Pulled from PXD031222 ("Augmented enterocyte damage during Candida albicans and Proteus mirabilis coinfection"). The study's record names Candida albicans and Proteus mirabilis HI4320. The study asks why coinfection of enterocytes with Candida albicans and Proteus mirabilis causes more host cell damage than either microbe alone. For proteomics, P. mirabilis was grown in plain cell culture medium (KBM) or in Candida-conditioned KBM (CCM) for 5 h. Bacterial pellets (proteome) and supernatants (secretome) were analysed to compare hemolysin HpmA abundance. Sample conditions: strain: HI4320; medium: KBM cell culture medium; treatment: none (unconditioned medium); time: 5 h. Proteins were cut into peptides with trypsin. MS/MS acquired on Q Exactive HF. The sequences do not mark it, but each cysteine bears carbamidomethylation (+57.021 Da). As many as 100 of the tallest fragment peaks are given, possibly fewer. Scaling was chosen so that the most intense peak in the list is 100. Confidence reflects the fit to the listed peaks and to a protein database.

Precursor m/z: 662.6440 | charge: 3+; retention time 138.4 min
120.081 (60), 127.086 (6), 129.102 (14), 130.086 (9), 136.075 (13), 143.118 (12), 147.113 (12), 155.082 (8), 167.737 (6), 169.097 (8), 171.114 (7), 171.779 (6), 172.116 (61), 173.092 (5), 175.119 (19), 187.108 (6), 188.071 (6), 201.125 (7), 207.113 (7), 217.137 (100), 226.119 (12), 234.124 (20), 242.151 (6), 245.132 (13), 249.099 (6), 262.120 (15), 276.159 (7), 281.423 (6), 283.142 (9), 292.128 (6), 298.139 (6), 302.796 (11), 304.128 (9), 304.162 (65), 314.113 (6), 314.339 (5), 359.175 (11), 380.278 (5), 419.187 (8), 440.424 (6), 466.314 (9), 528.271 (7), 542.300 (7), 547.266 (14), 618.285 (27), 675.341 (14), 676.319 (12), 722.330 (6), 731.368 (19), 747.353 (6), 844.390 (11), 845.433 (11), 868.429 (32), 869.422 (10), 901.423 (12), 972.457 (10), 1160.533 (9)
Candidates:
#1 MINFSSFYQHIAQDER | 99%
Formula: C88H128N24O27S
Monoisotopic mass: 1984.9101 Da
Share of listed intensity explained: 50%
Backbone bonds with an ion: 8 of 15
Source protein: tRNA U34 carboxymethyltransferase (cmoB, B4ETP0)
Protein positions: 1-16
Precursor neutral mass: 1984.910 Da
Residues the ladder does not order: M1-I2, F4-Q9, A12-Q13
Fragment assignments: {"imm. F": 120.08, "imm. Y": 136.08, "y1": 175.12, "a2": 217.14, "int NF-28": 234.12, "b2": 245.13, "int NF": 262.12, "int YQ": 292.13, "y2": 304.16, "b3": 359.18, "y3": 419.19, "y5": 618.29, "y6": 731.37, "y7": 868.43}